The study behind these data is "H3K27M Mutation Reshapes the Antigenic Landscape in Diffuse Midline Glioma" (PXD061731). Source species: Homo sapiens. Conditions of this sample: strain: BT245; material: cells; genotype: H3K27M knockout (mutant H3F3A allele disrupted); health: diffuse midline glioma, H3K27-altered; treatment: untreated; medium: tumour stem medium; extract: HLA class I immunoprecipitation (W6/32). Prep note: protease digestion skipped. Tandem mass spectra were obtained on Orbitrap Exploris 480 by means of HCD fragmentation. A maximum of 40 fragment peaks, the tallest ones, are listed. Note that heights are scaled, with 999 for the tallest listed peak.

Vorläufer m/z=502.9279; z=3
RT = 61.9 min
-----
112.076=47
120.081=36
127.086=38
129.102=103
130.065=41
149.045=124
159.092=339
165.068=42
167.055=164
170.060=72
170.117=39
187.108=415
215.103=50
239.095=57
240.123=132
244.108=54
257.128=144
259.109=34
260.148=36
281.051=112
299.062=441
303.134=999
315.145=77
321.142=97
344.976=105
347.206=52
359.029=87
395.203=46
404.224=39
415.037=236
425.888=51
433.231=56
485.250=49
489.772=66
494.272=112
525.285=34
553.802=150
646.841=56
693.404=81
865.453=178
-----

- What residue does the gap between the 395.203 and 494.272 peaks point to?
  The gap equals 99.069 and corresponds to valine (V), which has a residue mass of 99.068.

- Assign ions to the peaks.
  187.108 -> a2, 159.092 -> imm. W, 865.453 -> y8, 553.802 -> y11++, 494.272 -> y4, 693.404 -> y6, 315.145 -> internal WGA, 489.772 -> y9++, 646.841 -> y12++, 433.231 -> y8++, 347.206 -> y6++, 215.103 -> b2, 395.203 -> y3, 525.285 -> y10++

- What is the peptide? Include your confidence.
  {"DVWGAIGDAKVGRY": "high"}

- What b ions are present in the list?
  b2.